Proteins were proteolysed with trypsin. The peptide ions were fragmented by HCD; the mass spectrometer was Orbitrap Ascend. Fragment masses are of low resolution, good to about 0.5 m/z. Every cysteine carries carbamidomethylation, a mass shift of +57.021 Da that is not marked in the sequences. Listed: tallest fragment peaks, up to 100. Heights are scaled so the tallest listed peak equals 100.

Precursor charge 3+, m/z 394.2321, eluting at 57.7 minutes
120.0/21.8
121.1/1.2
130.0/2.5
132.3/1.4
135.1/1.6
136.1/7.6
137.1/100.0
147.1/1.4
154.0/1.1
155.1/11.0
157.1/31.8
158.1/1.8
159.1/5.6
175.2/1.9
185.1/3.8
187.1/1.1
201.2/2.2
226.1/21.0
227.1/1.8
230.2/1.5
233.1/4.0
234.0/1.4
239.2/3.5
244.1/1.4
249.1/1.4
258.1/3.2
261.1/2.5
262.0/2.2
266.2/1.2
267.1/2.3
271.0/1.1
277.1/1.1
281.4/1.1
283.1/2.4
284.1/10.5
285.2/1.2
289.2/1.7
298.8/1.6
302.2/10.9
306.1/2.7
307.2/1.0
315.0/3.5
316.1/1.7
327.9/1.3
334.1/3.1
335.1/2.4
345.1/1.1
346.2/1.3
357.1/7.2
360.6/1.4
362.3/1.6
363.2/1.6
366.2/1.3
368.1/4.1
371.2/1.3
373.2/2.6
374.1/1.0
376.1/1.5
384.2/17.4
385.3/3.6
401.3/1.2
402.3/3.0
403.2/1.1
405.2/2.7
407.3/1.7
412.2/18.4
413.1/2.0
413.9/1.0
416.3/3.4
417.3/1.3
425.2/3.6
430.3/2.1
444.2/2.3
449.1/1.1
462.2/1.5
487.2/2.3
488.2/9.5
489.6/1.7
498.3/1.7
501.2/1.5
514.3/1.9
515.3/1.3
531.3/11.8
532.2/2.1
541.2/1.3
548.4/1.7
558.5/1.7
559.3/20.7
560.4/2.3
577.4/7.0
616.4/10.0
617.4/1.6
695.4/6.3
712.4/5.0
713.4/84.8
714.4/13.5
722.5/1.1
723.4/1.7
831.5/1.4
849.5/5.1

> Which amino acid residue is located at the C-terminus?
Residue: lysine (K).

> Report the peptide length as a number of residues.
Residue count: 10.

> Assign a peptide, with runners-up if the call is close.
1. ALFK[Label:13C(6)15N(2)]PGAWFK[Label:13C(6)15N(2)] 99%

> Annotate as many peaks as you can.
120.0 = imm. F | 137.1 = y1-H2O | 155.1 = y1 | 157.1 = a2 | 159.1 = imm. W | 185.1 = b2 | 283.1 = b5++ | 284.1 = y7+++ or y2-H2O | 302.2 = y2 | 357.1 = y6++ | 425.2 = y7++ | 488.2 = y3 | 559.3 = y4 | 560.4 = y4 13C | 616.4 = y5 | 617.4 = y5 13C | 713.4 = y6 | 714.4 = y6 13C | 849.5 = y7

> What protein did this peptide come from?
Bystin (BYSL, Q13895), residues 279 to 288.